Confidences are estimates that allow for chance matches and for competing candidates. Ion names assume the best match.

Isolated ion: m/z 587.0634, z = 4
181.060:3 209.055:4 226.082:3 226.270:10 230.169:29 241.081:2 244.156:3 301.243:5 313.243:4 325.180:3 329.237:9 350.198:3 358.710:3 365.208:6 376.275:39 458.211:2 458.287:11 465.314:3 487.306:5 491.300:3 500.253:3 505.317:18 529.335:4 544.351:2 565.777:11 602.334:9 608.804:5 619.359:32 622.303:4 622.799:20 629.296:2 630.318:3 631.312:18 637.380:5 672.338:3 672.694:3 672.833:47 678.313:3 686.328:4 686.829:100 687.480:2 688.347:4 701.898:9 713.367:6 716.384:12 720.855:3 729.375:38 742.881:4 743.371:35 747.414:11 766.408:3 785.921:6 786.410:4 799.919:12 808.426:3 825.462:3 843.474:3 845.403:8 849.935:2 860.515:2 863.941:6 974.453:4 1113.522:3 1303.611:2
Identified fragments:
m/z 376.275: y(1) +K(tmt)
m/z 505.317: y(2) +E
m/z 619.359: y(3) +N
m/z 747.414: y(4) +Q
m/z 329.237: b(1) +(tmt)-V
m/z 845.403: b(5)
m/z 974.453: b(6) +E
m/z 565.777: b(7)(2+) +R
m/z 622.799: b(8)(2+) +N
m/z 686.829: b(9)(2+) +Q
m/z 743.371: b(10)(2+) +I
m/z 799.919: b(11)(2+) +L
m/z 863.941: b(12)(2+) +Q
m/z 487.306: y(2)-H2O
m/z 244.156: y(2)-H2O(2+)
m/z 602.334: y(3)-NH3
m/z 365.208: y(4)-H2O(2+)
m/z 843.474: y(5)-NH3
m/z 1113.522: b(7)-NH3
m/z 678.313: b(9)-NH3(2+)
m/z 301.243: a(1)
m/z 230.169: whole tag
Possible peptides:
* (tmt)-VEEEEERNQILQNEK(tmt) (prob. 99%)
Modifications: a TMT 6/10/11-plex tag on the N-terminus and a TMT 6/10/11-plex tag on K15
Theoretical neutral mass: 2344.2276 Da
Bond coverage: 11 of 14
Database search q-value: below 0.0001
Observed mass: 2344.224 Da
Order not shown by the fragments: none

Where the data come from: In terms of species, the sample is from Homo sapiens. Sample details: strain: SaOS-2; material: osteosarcoma cells; tmt mix: MST4 overexpression and empty vector control, three replicates each. Proteolytic enzyme: trypsin. Mass spectrometer: Orbitrap Fusion. Fragmentation method: HCD.